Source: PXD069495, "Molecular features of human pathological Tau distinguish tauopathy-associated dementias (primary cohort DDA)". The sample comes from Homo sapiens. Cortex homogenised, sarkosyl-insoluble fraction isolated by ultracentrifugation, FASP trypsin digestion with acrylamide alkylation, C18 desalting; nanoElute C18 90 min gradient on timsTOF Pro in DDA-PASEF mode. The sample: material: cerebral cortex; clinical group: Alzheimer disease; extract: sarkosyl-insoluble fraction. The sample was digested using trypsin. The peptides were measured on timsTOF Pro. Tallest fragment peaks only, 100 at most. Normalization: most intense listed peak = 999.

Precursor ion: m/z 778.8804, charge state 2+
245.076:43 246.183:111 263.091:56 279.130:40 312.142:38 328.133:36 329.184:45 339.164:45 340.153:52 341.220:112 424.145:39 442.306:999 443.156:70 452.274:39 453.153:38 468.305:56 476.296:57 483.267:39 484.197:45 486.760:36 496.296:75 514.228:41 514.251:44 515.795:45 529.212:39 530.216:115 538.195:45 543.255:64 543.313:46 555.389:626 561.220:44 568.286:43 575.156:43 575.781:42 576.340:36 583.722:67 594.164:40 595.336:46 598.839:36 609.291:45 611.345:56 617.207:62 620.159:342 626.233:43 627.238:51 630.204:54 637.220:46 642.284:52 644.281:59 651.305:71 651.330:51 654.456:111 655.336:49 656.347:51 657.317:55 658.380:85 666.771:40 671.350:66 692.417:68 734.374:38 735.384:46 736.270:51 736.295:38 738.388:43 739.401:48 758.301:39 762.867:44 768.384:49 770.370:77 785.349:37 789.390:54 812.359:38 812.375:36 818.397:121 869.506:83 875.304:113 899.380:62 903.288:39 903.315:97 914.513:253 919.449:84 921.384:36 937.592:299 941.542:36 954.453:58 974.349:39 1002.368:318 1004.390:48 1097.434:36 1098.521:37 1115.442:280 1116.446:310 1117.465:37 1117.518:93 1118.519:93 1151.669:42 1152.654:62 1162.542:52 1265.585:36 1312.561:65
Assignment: TDDC[Trioxidation]HPWVLPVVK (35%); else none of these (65%)
Annotation: {"y2": 246.183, "y4": 442.306, "y5": 555.389, "y6": 654.456, "y8": 937.592, "b5": 620.159, "b7": 903.288, "b8": 1002.368, "b9": 1115.442, "b9-H2O": 1097.434, "a7": 875.304, "p-NH3++": 770.370, "internal PWVL": 496.296, "internal PWVLPV": 692.417, "b9 M+1": 1116.446}